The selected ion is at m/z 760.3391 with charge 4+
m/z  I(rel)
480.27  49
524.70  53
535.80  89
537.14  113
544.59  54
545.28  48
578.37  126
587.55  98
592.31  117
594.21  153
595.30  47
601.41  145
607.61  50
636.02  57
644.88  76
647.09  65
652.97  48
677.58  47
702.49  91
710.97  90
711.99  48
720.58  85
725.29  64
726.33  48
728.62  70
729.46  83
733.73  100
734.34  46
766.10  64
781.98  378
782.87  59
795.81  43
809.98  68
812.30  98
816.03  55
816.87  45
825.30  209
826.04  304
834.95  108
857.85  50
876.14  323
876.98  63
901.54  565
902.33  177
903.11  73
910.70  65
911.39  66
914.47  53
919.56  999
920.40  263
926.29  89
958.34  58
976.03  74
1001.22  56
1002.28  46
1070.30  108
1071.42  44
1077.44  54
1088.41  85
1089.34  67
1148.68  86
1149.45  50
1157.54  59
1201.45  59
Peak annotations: y4 at 480.27; y5 at 537.14; y6 at 594.21; y6 M+1 at 595.30; b11++ at 601.41; y13++ at 710.97; y7 at 725.29; y15++ at 781.98; y8 at 812.30; y16++ at 825.30; b24+++ at 834.95; y17++ at 876.14; y9 at 911.39; y18++ at 919.56; y19++ at 976.03; b9 at 1001.22; b10-H2O at 1070.30; b10-H2O M+1 at 1071.42; b10 at 1088.41; b10 M+1 at 1089.34; b22-H2O++ at 1148.68; b22++ at 1157.54; b11 at 1201.45
Putative peptide: VYC[Carbamidomethyl]HPASADSISTSAAQEDHVSMGGFSAR
Confidence: very high, 99%
Mods: carbamidomethylation on C3; Formula: C126H192N38O46S2; Matched intensity: 48%; Cleavages seen: 13 of 28; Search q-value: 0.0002; Source protein: Histidine ammonia-lyase (TCDM_05967, V5BD20); Residues: 306-334; Precursor neutral mass: 3037.327 Da

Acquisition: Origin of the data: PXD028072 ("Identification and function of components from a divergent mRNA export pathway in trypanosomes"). Sample species: Trypanosoma cruzi Dm28c. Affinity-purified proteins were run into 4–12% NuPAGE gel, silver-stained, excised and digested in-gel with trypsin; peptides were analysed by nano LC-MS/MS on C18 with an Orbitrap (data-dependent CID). Recorded for this sample: strain: Dm28c; genotype: wild type. Proteins were digested with trypsin. Analysis was carried out on LTQ Orbitrap XL ETD. Expect fragment mass errors of up to 0.5 m/z.